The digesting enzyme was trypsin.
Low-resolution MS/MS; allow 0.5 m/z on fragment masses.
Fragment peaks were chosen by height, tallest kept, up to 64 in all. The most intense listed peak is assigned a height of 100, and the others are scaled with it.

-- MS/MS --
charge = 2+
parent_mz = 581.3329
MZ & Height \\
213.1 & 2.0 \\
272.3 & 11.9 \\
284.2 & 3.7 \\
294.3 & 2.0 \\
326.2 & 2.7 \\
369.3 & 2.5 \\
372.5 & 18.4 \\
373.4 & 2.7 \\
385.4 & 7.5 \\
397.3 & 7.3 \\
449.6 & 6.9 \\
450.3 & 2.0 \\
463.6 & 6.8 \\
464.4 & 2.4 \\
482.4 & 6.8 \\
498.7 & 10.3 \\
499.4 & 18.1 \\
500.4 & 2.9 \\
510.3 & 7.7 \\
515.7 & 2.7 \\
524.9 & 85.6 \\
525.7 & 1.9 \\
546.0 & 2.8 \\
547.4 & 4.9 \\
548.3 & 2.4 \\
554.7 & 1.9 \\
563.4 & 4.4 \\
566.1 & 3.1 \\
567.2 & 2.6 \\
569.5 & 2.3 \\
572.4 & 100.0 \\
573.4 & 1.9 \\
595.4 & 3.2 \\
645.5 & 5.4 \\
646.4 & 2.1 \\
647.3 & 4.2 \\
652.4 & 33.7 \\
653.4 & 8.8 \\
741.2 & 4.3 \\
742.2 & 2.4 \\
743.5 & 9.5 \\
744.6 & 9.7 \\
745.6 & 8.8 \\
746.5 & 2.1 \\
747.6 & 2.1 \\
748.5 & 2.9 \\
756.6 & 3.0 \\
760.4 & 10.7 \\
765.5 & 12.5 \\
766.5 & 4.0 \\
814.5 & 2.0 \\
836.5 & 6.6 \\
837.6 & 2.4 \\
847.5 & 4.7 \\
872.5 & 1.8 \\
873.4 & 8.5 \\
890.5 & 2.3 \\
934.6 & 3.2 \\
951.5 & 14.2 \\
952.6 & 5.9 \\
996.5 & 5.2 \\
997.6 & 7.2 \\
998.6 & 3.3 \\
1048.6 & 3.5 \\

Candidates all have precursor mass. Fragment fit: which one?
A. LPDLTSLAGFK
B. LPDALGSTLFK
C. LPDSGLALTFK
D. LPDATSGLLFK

B fits best. How many b and y ions match? 6 for A, 12 for B, 6 for C and 9 for D.

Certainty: 90%
Annotated peaks: 294.3: y2, 326.2: b3, 369.3: a4, 397.3: b4, 482.4: a5, 510.3: b5, 524.9: y10(2+), 572.4: prec-H2O(2+), 595.4: y5, 652.4: y6, 653.4: y6 13C, 748.5: y7-NH3, 765.5: y7, 766.5: y7 13C, 836.5: y8, 837.6: y8 13C, 934.6: y9-NH3, 951.5: y9, 952.6: y9 13C, 997.6: b10-H2O, 998.6: b10-H2O 13C, 1048.6: y10